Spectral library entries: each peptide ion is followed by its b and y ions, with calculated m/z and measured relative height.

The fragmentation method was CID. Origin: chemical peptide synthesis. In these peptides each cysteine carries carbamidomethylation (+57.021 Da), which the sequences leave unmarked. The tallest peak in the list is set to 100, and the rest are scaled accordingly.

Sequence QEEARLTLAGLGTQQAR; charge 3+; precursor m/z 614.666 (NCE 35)
175.119; 3 (y1)
246.156; 7 (y2)
258.108; 4 (b2)
302.164; 5 (y5^2+)
330.675; 4 (y6^2+)
364.190; 1 (b6^2+)
374.215; 15 (y3)
387.151; 9 (b3)
387.217; 9 (y7^2+)
414.714; 4 (b7^2+)
415.728; 9 (y8^2+)
451.246; 9 (y9^2+)
458.188; 6 (b4)
471.256; 12 (b8^2+)
502.273; 18 (y4)
506.775; 18 (b9^2+)
535.285; 36 (b10^2+)
558.312; 9 (y11^2+)
591.828; 96 (b11^2+)
614.289; 1 (b5)
614.854; 1 (y12^2+)
620.338; 7 (b12^2+)
660.342; 100 (y6)
692.905; 7 (y13^2+)
727.373; 11 (b6)
728.423; 7 (y14^2+)
734.891; 13 (b14^2+)
773.426; 16 (y7)
792.944; 11 (y15^2+)
798.921; 92 (b15^2+)
830.448; 41 (y8)
834.439; 15 (b16^2+)
857.466; 5 (y16^2+)
901.485; 8 (y9)
941.505; 6 (b8)
1012.542; 5 (b9)
1014.569; 2 (y10)
1069.564; 5 (b10)
1115.617; 2 (y11)
1182.648; 2 (b11)
1228.701; 1 (y12)
1239.669; 1 (b12)
1340.717; 1 (b13)

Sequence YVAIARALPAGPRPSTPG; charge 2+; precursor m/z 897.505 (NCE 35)
263.139; 3 (b2)
274.140; 1 (y3)
334.176; 13 (b3)
361.172; 1 (y4)
420.222; 2 (y9^2+)
447.260; 3 (b4)
458.225; 4 (y5)
468.749; 1 (y10^2+)
478.290; 1 (b9^2+)
518.297; 5 (b5)
525.291; 1 (y11^2+)
542.319; 1 (b11^2+)
614.326; 2 (y6)
638.860; 4 (y13^2+)
668.896; 66 (b13^2+)
674.378; 26 (y14^2+)
674.398; 26 (b6)
711.378; 12 (y7)
717.422; 7 (b14^2+)
730.920; 7 (y15^2+)
745.436; 15 (b7)
760.938; 12 (b15^2+)
766.439; 8 (y16^2+)
768.400; 17 (y8)
811.462; 24 (b16^2+)
839.437; 7 (y9)
858.520; 58 (b8)
936.490; 100 (y10)
955.572; 2 (b9)
1026.609; 18 (b10)
1049.574; 24 (y11)
1083.631; 19 (b11)
1120.611; 45 (y12)
1180.684; 2 (b12)
1276.712; 1 (y13)
1336.785; 2 (b13)
1347.749; 1 (y14)
1433.838; 1 (b14)
1460.833; 1 (y15)
1520.870; 1 (b15)
1531.870; 1 (y16)

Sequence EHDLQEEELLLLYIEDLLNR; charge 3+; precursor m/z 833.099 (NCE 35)
248.114; 1 (b4^2+)
258.169; 1 (y4^2+)
267.109; 1 (b2)
289.162; 51 (y2)
312.143; 2 (b5^2+)
380.203; 2 (y6^2+)
382.136; 1 (b3)
402.246; 39 (y3)
441.185; 2 (b7^2+)
495.220; 4 (b4)
505.707; 3 (b8^2+)
515.330; 25 (y4)
518.277; 12 (y8^2+)
562.249; 7 (b9^2+)
574.819; 6 (y9^2+)
618.791; 20 (b10^2+)
623.278; 7 (b5)
630.357; 66 (y5)
631.361; 57 (y10^2+)
675.333; 85 (b11^2+)
731.875; 94 (b12^2+)
744.445; 10 (y12^2+)
752.321; 7 (b6)
759.400; 69 (y6)
808.967; 6 (y13^2+)
813.406; 100 (b13^2+)
872.484; 56 (y7)
873.488; 27 (y14^2+)
881.364; 8 (b7)
934.470; 50 (b15^2+)
991.983; 100 (b16^2+)
1002.038; 2 (y16^2+)
1010.406; 4 (b8)
1035.547; 85 (y8)
1058.580; 5 (y17^2+)
1123.490; 7 (b9)
1148.631; 20 (y9)
1236.574; 11 (b10)
1261.715; 4 (y10)
1349.658; 10 (b11)
1462.742; 10 (b12)
1487.883; 1 (y12)
1625.806; 1 (b13)
1738.890; 1 (b14)

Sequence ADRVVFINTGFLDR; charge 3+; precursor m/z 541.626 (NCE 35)
172.090; 1 (b3^2+)
175.119; 4 (y1)
187.071; 1 (b2)
202.119; 1 (y3^2+)
221.624; 1 (b4^2+)
271.158; 1 (b5^2+)
275.653; 2 (y4^2+)
290.146; 8 (y2)
304.164; 1 (y5^2+)
343.172; 3 (b3)
344.692; 7 (b6^2+)
354.687; 11 (y6^2+)
401.235; 34 (b7^2+)
403.230; 100 (y3)
411.709; 14 (y7^2+)
442.241; 5 (b4)
458.256; 18 (b8^2+)
468.251; 6 (y8^2+)
508.780; 46 (b9^2+)
537.291; 1 (b10^2+)
541.309; 4 (b5)
550.298; 31 (y4)
591.319; 1 (y10^2+)
607.320; 59 (y5)
610.825; 14 (b11^2+)
640.854; 1 (y11^2+)
667.367; 7 (b12^2+)
688.378; 38 (b6)
708.367; 18 (y6)
724.880; 2 (b13^2+)
776.418; 1 (y13^2+)
801.462; 40 (b7)
822.410; 19 (y7)
915.505; 18 (b8)
935.495; 1 (y8)
1016.552; 1 (b9)
1073.574; 1 (b10)
1082.563; 1 (y9)
1220.642; 1 (b11)

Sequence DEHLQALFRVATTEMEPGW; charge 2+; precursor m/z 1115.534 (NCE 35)
359.171; 44 (y3)
382.136; 6 (b3)
488.214; 7 (y4)
495.220; 4 (b4)
605.322; 3 (b10^2+)
619.254; 2 (y5)
623.278; 5 (b5)
640.841; 4 (b11^2+)
691.365; 4 (b12^2+)
694.315; 8 (b6)
712.337; 2 (y12^2+)
741.889; 4 (b13^2+)
748.297; 15 (y6)
804.398; 1 (y14^2+)
806.410; 15 (b14^2+)
807.400; 15 (b7)
849.345; 12 (y7)
868.427; 2 (y15^2+)
871.930; 11 (b15^2+)
936.451; 100 (b16^2+)
950.392; 18 (y8)
954.468; 16 (b8)
984.978; 9 (b17^2+)
993.499; 16 (y17^2+)
1013.489; 20 (b18^2+)
1021.430; 10 (y9)
1058.020; 20 (y18^2+)
1120.498; 1 (y10)

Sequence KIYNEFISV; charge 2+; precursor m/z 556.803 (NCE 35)
205.118; 41 (y2)
242.186; 1 (b2)
260.150; 1 (b4^2+)
318.202; 5 (y3)
398.205; 1 (b6^2+)
405.250; 5 (b3)
454.747; 7 (b7^2+)
465.271; 10 (y4)
498.263; 35 (b8^2+)
519.293; 3 (b4)
594.313; 3 (y5)
648.335; 13 (b5)
708.356; 4 (y6)
795.404; 15 (b6)
871.420; 3 (y7)
908.488; 100 (b7)
984.504; 1 (y8)
995.520; 21 (b8)

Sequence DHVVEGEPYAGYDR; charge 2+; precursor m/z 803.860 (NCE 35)
253.093; 26 (b2)
290.146; 2 (y2)
352.162; 52 (b3)
383.672; 1 (b7^2+)
421.196; 1 (y7^2+)
451.230; 24 (b4)
453.209; 2 (y3)
510.231; 12 (y4)
513.730; 1 (b9^2+)
514.228; 1 (y9^2+)
578.749; 1 (y10^2+)
580.273; 37 (b5)
581.268; 14 (y5)
628.283; 1 (y11^2+)
637.294; 10 (b6)
677.817; 1 (y12^2+)
716.804; 1 (b13^2+)
744.331; 2 (y6)
746.347; 24 (y13^2+)
766.337; 63 (b7)
841.384; 100 (y7)
863.389; 1 (b8)
970.427; 16 (y8)
1026.453; 6 (b9)
1027.448; 87 (y9)
1097.490; 10 (b10)
1154.511; 2 (b11)
1156.491; 69 (y10)
1255.559; 86 (y11)
1317.575; 3 (b12)
1354.627; 34 (y12)
1432.602; 5 (b13)

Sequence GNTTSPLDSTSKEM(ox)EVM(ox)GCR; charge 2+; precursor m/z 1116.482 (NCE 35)
335.150; 1 (y2)
374.167; 1 (b4)
392.171; 9 (y3)
461.199; 7 (b5)
539.206; 11 (y4)
558.252; 4 (b6)
595.288; 1 (b12^2+)
638.275; 17 (y5)
659.810; 1 (b13^2+)
671.336; 2 (b7)
680.289; 3 (y11^2+)
723.805; 4 (y12^2+)
733.327; 4 (b14^2+)
767.317; 12 (y6)
786.363; 41 (b8)
837.860; 3 (y14^2+)
873.395; 5 (b9)
886.387; 62 (y15^2+)
914.353; 22 (y7)
920.901; 8 (b17^2+)
929.903; 34 (y16^2+)
949.411; 6 (b18^2+)
974.443; 3 (b10)
980.426; 22 (y17^2+)
1029.427; 3 (b19^2+)
1030.950; 26 (y18^2+)
1043.396; 70 (y8)
1061.475; 11 (b11)
1087.972; 3 (y19^2+)
1171.490; 13 (y9)
1189.570; 19 (b12)
1258.522; 17 (y10)
1318.612; 32 (b13)
1359.570; 12 (y11)
1446.602; 100 (y12)
1465.647; 6 (b14)
1561.629; 14 (y13)
1594.690; 10 (b15)
1674.713; 2 (y14)
1693.759; 10 (b16)
1771.766; 25 (y15)
1840.794; 4 (b17)
1858.798; 3 (y16)
1897.815; 1 (b18)
1959.846; 1 (y17)

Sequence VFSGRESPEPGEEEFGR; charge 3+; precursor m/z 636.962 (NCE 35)
232.140; 1 (y2)
247.144; 4 (b2)
274.153; 1 (b5^2+)
319.151; 1 (y5^2+)
334.176; 2 (b3)
379.209; 4 (y3)
382.190; 1 (b7^2+)
391.198; 1 (b4)
412.183; 1 (y7^2+)
460.709; 100 (y8^2+)
495.238; 17 (b9^2+)
508.251; 8 (y4)
525.230; 1 (y9^2+)
547.299; 2 (b5)
572.275; 6 (b11^2+)
573.757; 5 (y10^2+)
617.273; 3 (y11^2+)
637.294; 1 (y5)
676.341; 1 (b6)
701.318; 4 (b13^2+)
763.373; 5 (b7)
765.839; 1 (b14^2+)
766.337; 5 (y6)
788.355; 8 (y14^2+)
823.358; 12 (y7)
831.871; 78 (y15^2+)
839.373; 2 (b15^2+)
860.426; 1 (b8)
867.884; 2 (b16^2+)
905.406; 5 (y16^2+)
920.411; 21 (y8)
989.469; 28 (b9)
1049.453; 1 (y9)
1086.521; 1 (b10)
1143.543; 1 (b11)
1146.506; 1 (y10)
1233.538; 1 (y11)
1272.585; 1 (b12)
1362.581; 1 (y12)

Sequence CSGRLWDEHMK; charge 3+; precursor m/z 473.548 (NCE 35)
147.113; 6 (y1)
208.110; 1 (y3^2+)
231.100; 4 (b4^2+)
248.070; 5 (b2)
272.631; 6 (y4^2+)
278.153; 8 (y2)
287.642; 3 (b5^2+)
305.091; 1 (b3)
330.145; 4 (y5^2+)
380.682; 9 (b6^2+)
415.212; 17 (y3)
423.184; 4 (y6^2+)
438.195; 22 (b7^2+)
461.193; 5 (b4)
502.716; 1 (b8^2+)
544.255; 26 (y4)
571.246; 26 (b9^2+)
574.277; 4 (b5)
586.287; 100 (y9^2+)
629.803; 58 (y10^2+)
636.766; 25 (b10^2+)
659.282; 22 (y5)
760.356; 3 (b6)
845.361; 3 (y6)
875.383; 4 (b7)
958.445; 1 (y7)
1004.425; 3 (b8)
1141.484; 1 (b9)

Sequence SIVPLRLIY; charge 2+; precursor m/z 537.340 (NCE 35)
182.081; 7 (y1)
201.123; 26 (b2)
295.165; 3 (y2)
300.192; 33 (b3)
333.719; 1 (b6^2+)
387.747; 26 (y6^2+)
390.261; 2 (b7^2+)
397.245; 2 (b4)
408.249; 1 (y3)
437.281; 45 (y7^2+)
446.803; 25 (b8^2+)
493.823; 1 (y8^2+)
510.329; 1 (b5)
564.350; 1 (y4)
666.430; 1 (b6)
677.434; 1 (y5)
774.487; 100 (y6)
779.514; 6 (b7)
873.556; 18 (y7)
892.598; 20 (b8)

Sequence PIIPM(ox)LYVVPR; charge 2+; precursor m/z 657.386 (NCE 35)
211.144; 16 (b2)
272.172; 3 (y2)
317.190; 1 (y5^2+)
324.228; 19 (b3)
371.240; 3 (y3)
373.732; 1 (y6^2+)
421.281; 1 (b4)
447.249; 1 (y7^2+)
470.309; 2 (y4)
495.776; 27 (y8^2+)
552.318; 21 (y9^2+)
568.316; 1 (b5)
608.860; 1 (y10^2+)
633.372; 4 (y5)
681.400; 1 (b6)
746.456; 2 (y6)
844.464; 1 (b7)
893.491; 1 (y7)
943.532; 3 (b8)
990.544; 100 (y8)
1042.601; 5 (b9)
1103.628; 11 (y9)
1139.653; 1 (b10)
1216.712; 1 (y10)